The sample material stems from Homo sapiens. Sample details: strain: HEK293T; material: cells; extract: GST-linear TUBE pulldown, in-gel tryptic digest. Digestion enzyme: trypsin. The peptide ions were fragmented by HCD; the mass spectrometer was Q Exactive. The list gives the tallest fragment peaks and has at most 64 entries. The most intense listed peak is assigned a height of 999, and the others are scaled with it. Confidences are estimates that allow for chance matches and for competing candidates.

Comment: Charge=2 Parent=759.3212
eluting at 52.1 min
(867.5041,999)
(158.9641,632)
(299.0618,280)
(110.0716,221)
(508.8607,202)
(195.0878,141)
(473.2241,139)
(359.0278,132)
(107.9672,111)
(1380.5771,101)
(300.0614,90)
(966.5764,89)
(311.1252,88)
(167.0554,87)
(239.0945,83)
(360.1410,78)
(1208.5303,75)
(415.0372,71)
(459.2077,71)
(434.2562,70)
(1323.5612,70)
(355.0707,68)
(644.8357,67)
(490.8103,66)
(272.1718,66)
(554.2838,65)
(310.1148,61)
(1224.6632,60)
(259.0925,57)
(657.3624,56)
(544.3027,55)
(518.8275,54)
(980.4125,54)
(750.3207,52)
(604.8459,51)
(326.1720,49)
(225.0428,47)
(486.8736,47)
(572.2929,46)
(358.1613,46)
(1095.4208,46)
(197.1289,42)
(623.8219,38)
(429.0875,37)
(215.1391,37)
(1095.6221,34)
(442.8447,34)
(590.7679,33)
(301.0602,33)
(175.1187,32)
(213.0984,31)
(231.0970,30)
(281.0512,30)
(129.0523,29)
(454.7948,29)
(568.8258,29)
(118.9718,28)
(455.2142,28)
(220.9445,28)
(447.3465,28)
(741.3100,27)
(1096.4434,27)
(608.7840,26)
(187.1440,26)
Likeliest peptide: HGN[+0.9840]LDEAVEEC[+45.9877]VR
Assignment confidence: about even
Explained peaks: 175.1187 (y1 +R), 980.4125 (y8), 1208.5303 (y10 +LD), 1323.5612 (y11 +N[+0.9840]), 1380.5771 (y12 +G), 195.0878 (b2 +HG), 310.1148 (b3 +N[+0.9840]), 750.3207 (parent-H2O++), 110.0716 (immonium H)